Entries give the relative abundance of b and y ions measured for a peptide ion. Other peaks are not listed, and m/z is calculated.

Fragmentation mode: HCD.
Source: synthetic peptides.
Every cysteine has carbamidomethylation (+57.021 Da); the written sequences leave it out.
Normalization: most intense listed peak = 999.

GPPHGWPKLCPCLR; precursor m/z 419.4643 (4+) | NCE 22
(507.592 999) [y12³⁺] (522.278 160) [y8²⁺] (643.828 130) [y10²⁺] (475.241 110) [y11³⁺] (155.081 100) [b2] (545.286 70) [y4] (539.943 50) [y13³⁺] (712.358 30) [y11²⁺]
(288.203 20) [y2] (316.651 20) [b6²⁺] (565.782 20) [b10²⁺] (705.317 20) [y5] (175.119 10) [y1] (273.147 10) [y4²⁺] (448.234 10) [y3] (473.752 10) [y7²⁺]
(615.318 10) [y9²⁺] (818.401 10) [y6]

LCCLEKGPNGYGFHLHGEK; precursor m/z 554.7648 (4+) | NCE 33
(274.122 999) [b2] (470.236 728) [y4] (648.312 703) [y17³⁺] (706.839 703) [y13²⁺] (333.177 567) [y3] (924.469 567) [y8] (583.320 530) [y5] (770.886 493) [y14²⁺]
(147.113 432) [y1] (720.379 407) [y6] (835.408 395) [y15²⁺] (701.656 382) [y18³⁺] (434.153 345) [b3] (678.328 271) [y12²⁺] (360.693 247) [y6²⁺] (891.950 247) [y16²⁺]
(572.780 222) [y10²⁺] (594.969 222) [y16³⁺] (462.738 185) [y8²⁺] (514.260 185) [y14³⁺] (867.447 160) [y7] (1144.553 136) [y10] (434.227 123) [y7²⁺] (544.270 123) [y9²⁺]
(629.802 111) [y11²⁺] (1087.532 111) [y9] (276.155 86) [y2] (557.274 86) [y15³⁺] (1258.596 86) [y11] (971.965 74) [y17²⁺] (1412.671 74) [y13] (690.649 37) [b18³⁺]
(817.366 37) [b14²⁺] (452.555 25) [y12³⁺] (676.279 25) [b5] (804.374 25) [b6]

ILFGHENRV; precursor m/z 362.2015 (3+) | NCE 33
(327.670 999) [y5²⁺] (517.273 969) [y4] (711.353 809) [y6] (356.180 609) [y6²⁺] (388.230 470) [y3] (429.714 310) [y7²⁺] (654.332 240) [y5] (858.422 180) [y7]
(227.175 40) [b2] (274.187 40) [y2] (486.257 30) [y8²⁺] (118.086 20) [y1]

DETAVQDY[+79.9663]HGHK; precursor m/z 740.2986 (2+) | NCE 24
(618.264 999) [y10²⁺] (417.162 589) [b4] (964.367 559) [y7] (516.230 470) [b5] (1063.436 470) [y8] (682.785 460) [y11²⁺] (567.740 440) [y9²⁺] (836.309 440) [y6]
(721.282 420) [y5] (667.246 370) [b11²⁺] (532.221 280) [y8²⁺] (245.077 210) [b2] (346.124 210) [b3] (1134.473 160) [y9] (341.193 150) [y3] (759.316 110) [b7]
(1333.484 100) [b11] (147.113 90) [y1] (478.252 90) [y4] (284.172 80) [y2] (1139.404 80) [b9] (644.289 70) [b6] (1196.426 50) [b10] (1235.521 50) [y10]
(482.687 20) [y7²⁺] (1002.345 20) [b8]